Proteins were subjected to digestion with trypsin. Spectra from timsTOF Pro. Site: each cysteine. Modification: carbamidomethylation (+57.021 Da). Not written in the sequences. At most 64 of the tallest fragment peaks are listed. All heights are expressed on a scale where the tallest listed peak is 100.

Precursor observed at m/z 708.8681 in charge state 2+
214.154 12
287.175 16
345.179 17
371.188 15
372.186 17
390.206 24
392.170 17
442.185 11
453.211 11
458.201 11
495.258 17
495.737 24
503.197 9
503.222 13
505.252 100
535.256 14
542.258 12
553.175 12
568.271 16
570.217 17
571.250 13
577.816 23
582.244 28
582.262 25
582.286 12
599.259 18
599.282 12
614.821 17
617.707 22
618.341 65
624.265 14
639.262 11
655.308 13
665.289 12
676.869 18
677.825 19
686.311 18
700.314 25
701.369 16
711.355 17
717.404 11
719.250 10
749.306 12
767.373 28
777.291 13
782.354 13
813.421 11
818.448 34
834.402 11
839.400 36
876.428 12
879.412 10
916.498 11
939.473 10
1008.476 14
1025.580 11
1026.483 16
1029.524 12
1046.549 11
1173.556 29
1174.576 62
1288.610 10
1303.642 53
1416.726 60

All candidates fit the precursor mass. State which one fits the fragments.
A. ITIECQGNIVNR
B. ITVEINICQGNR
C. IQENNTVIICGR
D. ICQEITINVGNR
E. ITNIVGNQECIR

C
Matched fragment ions of the b and y series: 2 for A, 1 for B, 11 for C, 1 for D and 1 for E.

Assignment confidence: 98%
Interpreted peaks:
392.170	y3 +CGR
505.252	y4 +I
618.341	y5 +I
717.404	y6 +V
818.448	y7 +T
1046.549	y9 +NN
1303.642	y11 +QE
371.188	b3 +IQE
599.282	b5 +NN
700.314	b6 +T
1025.580	b9 +VII
1029.524	y9-NH3
582.244	b5-NH3
782.354	b7-NH3
214.154	a2
1416.726	parent